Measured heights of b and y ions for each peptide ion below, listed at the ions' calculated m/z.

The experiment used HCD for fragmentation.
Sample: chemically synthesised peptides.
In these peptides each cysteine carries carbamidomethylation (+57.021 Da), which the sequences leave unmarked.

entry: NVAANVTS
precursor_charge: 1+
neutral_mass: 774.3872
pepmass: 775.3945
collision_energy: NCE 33
mz: [207.098, 214.119, 285.156, 356.193, 470.236, 569.304]
intensity: [6, 100, 80, 61, 28, 35]
annotation: ["y2", "b2", "b3", "b4", "b5", "b6"]

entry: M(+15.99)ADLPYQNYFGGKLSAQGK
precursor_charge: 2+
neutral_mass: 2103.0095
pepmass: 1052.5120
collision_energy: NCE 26
mz: [219.080, 334.107, 447.191, 490.262, 829.420, 845.484, 885.962, 943.476, 992.552, 1269.659, 1657.833]
intensity: [14, 43, 43, 14, 100, 14, 86, 14, 14, 14, 29]
annotation: ["b2", "b3", "b4", "y5", "y15++", "y9", "y16++", "y17++", "y10", "y12", "y15"]

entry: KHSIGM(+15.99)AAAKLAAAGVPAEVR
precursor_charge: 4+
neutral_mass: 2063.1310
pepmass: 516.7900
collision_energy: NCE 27
mz: [175.119, 266.161, 274.187, 286.164, 403.230, 406.708, 446.583, 465.591, 466.277, 474.267, 571.320, 598.334, 633.853, 669.372, 697.882, 727.410, 747.417, 812.408, 883.445]
intensity: [1, 2, 5, 100, 6, 1, 1, 7, 2, 12, 88, 2, 4, 3, 67, 2, 20, 2, 3]
annotation: ["y1", "b2", "y2", "y5++", "y3", "b8++", "b14+++", "b15+++", "b4", "y4", "y5", "b12++", "b13++", "b14++", "b15++", "y7", "b16++", "b8", "b9"]

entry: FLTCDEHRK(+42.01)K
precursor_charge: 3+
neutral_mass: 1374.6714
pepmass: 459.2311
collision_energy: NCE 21
mz: [261.160, 370.214, 507.743, 558.267, 614.809]
intensity: [8, 2, 5, 100, 22]
annotation: ["b2", "y5++", "y7++", "y8++", "y9++"]

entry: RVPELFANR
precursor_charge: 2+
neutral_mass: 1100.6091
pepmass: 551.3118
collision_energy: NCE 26
mz: [175.119, 256.177, 371.716, 423.727, 482.272, 507.267, 595.356, 620.352, 742.425, 749.394, 813.462, 846.447, 927.505, 945.515]
intensity: [44, 33, 5, 27, 44, 9, 26, 50, 34, 6, 33, 100, 59, 74]
annotation: ["y1", "b2", "b6++", "y7++", "b4", "y4", "b5", "y5", "b6", "y6", "b7", "y7", "b8", "y8"]

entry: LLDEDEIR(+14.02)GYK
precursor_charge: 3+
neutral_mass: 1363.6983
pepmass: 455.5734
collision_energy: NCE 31
mz: [147.113, 227.175, 310.176, 325.703, 367.198, 390.224, 447.738, 512.259, 537.314, 569.772, 626.314, 650.398, 779.441, 894.468, 1023.511, 1138.537]
intensity: [12, 10, 2, 4, 5, 9, 19, 30, 9, 100, 41, 14, 15, 35, 9, 11]
annotation: ["y1", "b2", "y2", "y5++", "y3", "y6++", "y7++", "y8++", "y4", "y9++", "y10++", "y5", "y6", "y7", "y8", "y9"]